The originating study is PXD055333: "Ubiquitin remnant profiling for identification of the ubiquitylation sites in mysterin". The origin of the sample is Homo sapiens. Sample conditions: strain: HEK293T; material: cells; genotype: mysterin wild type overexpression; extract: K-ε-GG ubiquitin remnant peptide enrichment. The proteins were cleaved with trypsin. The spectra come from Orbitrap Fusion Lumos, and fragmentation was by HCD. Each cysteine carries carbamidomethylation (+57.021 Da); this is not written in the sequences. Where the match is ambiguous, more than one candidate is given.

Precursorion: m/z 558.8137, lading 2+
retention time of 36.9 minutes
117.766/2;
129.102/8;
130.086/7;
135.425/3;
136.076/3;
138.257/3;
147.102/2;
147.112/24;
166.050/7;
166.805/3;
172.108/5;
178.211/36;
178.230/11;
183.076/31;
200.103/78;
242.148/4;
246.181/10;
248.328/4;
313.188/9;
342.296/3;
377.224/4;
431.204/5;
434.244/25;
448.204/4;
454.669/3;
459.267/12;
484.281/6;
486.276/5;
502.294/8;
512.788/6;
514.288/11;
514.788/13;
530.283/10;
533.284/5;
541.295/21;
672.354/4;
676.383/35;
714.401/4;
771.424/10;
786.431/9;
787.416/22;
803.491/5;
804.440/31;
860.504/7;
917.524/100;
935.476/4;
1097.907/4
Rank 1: AQLQK[GG]GMVK
ID confidence: almost certain, 99%
PTMs: a diglycine remnant of ubiquitin on K5
Error: +0.7 ppm
Share of listed intensity explained: 68%
Bonds covered: 7 of 8
Source protein: Clathrin heavy chain 1 (CLTC, Q00610)
Protein's organism: Homo sapiens
Order not fixed by the main ion series: A1-Q2
Peaks accounted for: y1-H2O 129.102, y1-NH3 130.086, y1 147.112, a2 172.108, b2-NH3 183.076, b2 200.103, internal-QL 242.148, y2 246.181, b3 313.188, y3 377.224, internal-K[GG]GM 431.204, y4 434.244, y7^2 459.267, y8-NH3^2 514.788, y5 676.383, y6-NH3 787.416, y6 804.440, y7 917.524